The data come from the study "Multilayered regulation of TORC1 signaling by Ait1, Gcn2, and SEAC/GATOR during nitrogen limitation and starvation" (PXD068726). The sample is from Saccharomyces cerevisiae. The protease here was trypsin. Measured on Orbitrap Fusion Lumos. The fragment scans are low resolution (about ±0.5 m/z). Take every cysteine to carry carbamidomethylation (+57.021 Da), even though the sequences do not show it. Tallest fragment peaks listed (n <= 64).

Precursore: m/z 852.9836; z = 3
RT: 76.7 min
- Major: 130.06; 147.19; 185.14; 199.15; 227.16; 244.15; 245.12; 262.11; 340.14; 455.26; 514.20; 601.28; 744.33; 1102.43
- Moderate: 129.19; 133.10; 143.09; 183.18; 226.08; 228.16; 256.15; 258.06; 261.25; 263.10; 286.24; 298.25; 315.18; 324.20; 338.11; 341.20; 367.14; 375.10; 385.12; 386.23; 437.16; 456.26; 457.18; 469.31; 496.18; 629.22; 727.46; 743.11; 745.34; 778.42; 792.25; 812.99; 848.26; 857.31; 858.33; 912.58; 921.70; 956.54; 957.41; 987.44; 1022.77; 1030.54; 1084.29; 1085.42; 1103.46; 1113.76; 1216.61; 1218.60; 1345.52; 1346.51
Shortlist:
#1 ERNNDDNEDNEGS[+79.9663]EEEPEIDQ [0.99]
Monoisotopic mass: 2555.9045 Da
Matched intensity: 46%
Bond coverage: 13 of 20
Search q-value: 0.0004
Assigned peaks:
y1 +Q 147.19
y2 +D 262.11
y3 +I 375.10
y5 +PE 601.28
b2 +ER 286.24
b4 +NN 514.20
b5 +D 629.22
b5²⁺ 315.18
b6 +D 744.33
b7 +N 858.33
b8 +E 987.44
b9 +D 1102.43
b10 +N 1216.61
b11 +E 1345.52
y1-H2O 129.19
y1-NH3 130.06
y2-NH3 245.12
b4-H2O 496.18
b9-NH3 1085.42
y2-H2O or y4-NH3²⁺ 244.15
b6 iso1 745.34
b9 iso1 1103.46
b11 iso1 1346.51